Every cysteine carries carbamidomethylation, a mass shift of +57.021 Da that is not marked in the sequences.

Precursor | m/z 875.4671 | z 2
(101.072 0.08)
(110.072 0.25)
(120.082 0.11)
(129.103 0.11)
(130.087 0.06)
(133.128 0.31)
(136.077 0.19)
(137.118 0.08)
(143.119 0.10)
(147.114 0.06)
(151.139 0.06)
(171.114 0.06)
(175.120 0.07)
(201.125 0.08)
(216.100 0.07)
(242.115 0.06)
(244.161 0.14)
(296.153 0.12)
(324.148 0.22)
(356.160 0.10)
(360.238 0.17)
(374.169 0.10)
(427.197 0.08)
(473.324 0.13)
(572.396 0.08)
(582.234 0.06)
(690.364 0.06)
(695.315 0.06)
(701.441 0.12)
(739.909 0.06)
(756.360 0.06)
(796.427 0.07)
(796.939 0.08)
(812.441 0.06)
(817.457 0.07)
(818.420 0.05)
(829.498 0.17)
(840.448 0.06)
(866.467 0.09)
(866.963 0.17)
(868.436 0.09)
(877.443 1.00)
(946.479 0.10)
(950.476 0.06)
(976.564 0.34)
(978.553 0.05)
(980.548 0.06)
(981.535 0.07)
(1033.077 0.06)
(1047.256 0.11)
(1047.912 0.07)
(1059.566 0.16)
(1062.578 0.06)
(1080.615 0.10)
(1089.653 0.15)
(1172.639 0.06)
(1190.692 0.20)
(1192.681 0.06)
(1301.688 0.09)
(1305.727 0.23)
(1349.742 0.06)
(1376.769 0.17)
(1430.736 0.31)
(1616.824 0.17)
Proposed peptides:
* ASNTADTLFQEVLGRK 99%
Monoisotopic mass: 1748.9057 Da; Error: +8.0 ppm; Residues whose order the peaks leave open: A1-S2, N3-T4, G14-R15
Peak labels:
y1 +K	147.11
y3 +GR	360.24
y4 +L	473.32
y5 +V	572.40
y6 +E	701.44
y7 +Q	829.50
y8 +F	976.56
y9 +L	1089.65
y10 +T	1190.69
y11 +D	1305.73
y12 +A	1376.77
y14 2+ +NT	796.43
b4	374.17
y1-H2O	129.10
y1-NH3	130.09
b4-H2O	356.16
b5-H2O	427.20
b8-H2O	756.36
precursor-H2O 2+	866.47
precursor-NH3 2+	866.96
imm(Q)	101.07
imm(F)	120.08

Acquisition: Sample from Homo sapiens. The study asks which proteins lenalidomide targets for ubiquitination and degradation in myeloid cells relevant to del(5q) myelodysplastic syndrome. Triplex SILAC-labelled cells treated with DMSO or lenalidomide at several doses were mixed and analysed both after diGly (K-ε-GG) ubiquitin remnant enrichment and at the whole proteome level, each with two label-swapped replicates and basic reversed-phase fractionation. Experimental condition: extract: whole proteome; method: triplex SILAC (light/medium/heavy), basic reversed-phase fractionation, Q Exactive; silac mix: light DMSO, medium lenalidomide 1 uM, heavy lenalidomide 10 uM; fraction: 17. Digestion protease: trypsin. Fragmentation type: HCD.